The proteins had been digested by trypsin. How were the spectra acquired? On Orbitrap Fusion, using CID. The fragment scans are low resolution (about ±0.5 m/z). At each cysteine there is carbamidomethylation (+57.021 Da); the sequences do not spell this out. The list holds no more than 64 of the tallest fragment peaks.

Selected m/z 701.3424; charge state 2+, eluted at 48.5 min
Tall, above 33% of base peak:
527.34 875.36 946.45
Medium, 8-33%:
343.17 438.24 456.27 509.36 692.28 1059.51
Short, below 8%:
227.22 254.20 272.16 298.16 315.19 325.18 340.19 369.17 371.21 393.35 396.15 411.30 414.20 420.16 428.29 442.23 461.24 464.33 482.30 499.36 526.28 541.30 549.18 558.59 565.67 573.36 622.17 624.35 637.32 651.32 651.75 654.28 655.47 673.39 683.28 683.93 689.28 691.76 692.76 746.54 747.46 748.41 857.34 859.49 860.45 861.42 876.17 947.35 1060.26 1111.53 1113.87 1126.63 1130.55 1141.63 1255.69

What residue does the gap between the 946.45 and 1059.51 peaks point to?
A difference of 113.06 is observed; it matches leucine or isoleucine (L/I), residue mass 113.08.

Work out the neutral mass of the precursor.
The neutral mass is 1400.670 Da, from (m/z − 1.00728) × 2.

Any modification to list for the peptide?
No modifications to list.

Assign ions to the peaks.
875.36 [y8] | 946.45 [y9 +A] | 1059.51 [y10 +L] | 1130.55 [y11 +A] | 272.16 [b3 +SAL] | 343.17 [b4 +A] | 456.27 [b5 +L] | 527.34 [b6 +A] | 624.35 [b7 +P] | 1111.53 [b11] | 1255.69 [b13 +GS] | 325.18 [b4-H2O] | 438.24 [b5-H2O] | 509.36 [b6-H2O] | 428.29 [a5] | 499.36 [a6] | 692.28 [parent-H2O 2+] | 876.17 [y8 isotope] | 947.35 [y9 isotope]

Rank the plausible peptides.
SALALAPNDEEGSK (prob. 99%)

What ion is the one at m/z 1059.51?
The ion y10 gives the peak at m/z 1059.51; it corresponds to the last 10 residues (LAPNDEEGSK), charge 1+.